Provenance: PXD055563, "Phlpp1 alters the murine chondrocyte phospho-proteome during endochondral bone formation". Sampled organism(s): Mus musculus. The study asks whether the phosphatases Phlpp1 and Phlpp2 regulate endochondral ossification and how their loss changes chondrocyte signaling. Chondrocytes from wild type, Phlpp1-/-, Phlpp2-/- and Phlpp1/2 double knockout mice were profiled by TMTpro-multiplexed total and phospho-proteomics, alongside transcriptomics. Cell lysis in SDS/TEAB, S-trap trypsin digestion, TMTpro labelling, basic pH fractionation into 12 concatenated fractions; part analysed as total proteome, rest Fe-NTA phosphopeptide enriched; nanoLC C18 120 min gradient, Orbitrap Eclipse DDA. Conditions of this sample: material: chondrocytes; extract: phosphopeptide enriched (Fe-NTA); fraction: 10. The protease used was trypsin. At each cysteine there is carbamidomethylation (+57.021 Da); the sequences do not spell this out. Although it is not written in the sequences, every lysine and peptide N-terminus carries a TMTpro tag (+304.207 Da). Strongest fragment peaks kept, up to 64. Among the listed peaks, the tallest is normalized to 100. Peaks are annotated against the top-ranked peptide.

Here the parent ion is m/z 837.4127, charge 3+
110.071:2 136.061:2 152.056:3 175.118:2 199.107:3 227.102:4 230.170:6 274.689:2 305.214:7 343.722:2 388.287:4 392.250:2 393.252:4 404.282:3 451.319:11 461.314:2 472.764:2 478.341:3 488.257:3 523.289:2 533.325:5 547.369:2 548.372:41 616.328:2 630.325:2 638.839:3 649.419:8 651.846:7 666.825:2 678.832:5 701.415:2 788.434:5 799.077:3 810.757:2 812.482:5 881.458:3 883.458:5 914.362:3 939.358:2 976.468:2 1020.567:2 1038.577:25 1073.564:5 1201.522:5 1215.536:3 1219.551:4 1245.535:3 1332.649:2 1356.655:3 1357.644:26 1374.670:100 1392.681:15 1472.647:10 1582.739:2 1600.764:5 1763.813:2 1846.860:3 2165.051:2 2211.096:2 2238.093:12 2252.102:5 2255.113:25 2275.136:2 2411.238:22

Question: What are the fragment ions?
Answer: 199.107 int(TP), 227.102 int(PE), 274.689 y2++, 305.214 cleaved tag, 343.722 b3-H3PO4++, 451.319 y1+, 461.314 b1+, 472.764 b5-H3PO4++, 548.372 y2+, 630.325 b7-H3PO4++, 649.419 y3+, 812.482 y4+, 976.468 y13-H3PO4++, 1020.567 y6-H2O+, 1038.577 y6+, 1073.564 b6-H3PO4+, 1374.670 b8-H3PO4+, 1472.647 b8+, 1600.764 b10-H3PO4+, 1763.813 b11-H3PO4+

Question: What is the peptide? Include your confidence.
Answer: RS[Phospho]REEEWDPEYTPK (confident)

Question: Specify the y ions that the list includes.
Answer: y1, y2, y3, y4 and y6.

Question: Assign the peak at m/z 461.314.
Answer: m/z: 461.314 | Ion: b1+ | Description: the first residue (R), charge 1+